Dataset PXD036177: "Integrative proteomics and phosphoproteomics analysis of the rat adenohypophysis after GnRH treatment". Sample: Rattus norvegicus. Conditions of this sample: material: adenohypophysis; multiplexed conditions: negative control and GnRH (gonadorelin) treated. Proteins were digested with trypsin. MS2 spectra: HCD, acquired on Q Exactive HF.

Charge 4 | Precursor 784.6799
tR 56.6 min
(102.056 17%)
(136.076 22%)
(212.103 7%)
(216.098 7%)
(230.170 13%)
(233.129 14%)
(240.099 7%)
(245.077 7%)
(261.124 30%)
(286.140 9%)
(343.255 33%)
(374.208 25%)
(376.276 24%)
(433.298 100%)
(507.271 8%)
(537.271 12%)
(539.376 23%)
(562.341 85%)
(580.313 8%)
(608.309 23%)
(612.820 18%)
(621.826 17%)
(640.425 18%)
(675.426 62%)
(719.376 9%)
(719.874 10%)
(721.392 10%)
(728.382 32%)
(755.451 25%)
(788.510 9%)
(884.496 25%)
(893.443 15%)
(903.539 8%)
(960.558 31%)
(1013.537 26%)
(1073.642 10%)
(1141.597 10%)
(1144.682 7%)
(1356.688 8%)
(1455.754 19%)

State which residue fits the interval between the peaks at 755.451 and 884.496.
The gap amounts to 129.045; the matching residue is glutamate (E) at residue mass 129.043.

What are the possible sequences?
[TMT6plex]-IPVTDEEQTNVPYIYAIGDILEGK[TMT6plex] (99%)

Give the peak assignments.
y2 (433.298); y3 (562.341); y4 (675.426); b1 (343.255); y7 (960.558); internal PY (261.124); b7 (1013.537); b6 (884.496); b5 (755.451); internal PYI (374.208); y1 (376.276); internal PYIYA (608.309); b3 (539.376); Imm-Y (136.076); b11 (1455.754); b4 (640.425); Imm-E (102.056); internal PY-CO (233.129); cleaved tag (230.170); internal PYIY (537.271); internal PYIYAI (721.392); b8 (1141.597); y8 (1073.642); internal IGD (286.140); y5 (788.510); y6 (903.539); b10 (1356.688); internal TN (216.098); y9 (1144.682); internal DE (245.077)

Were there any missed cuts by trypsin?
No.

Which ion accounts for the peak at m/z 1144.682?
m/z 1144.682 is due to y9, that is, the last 9 residues (AIGDILEGK), charge 1+.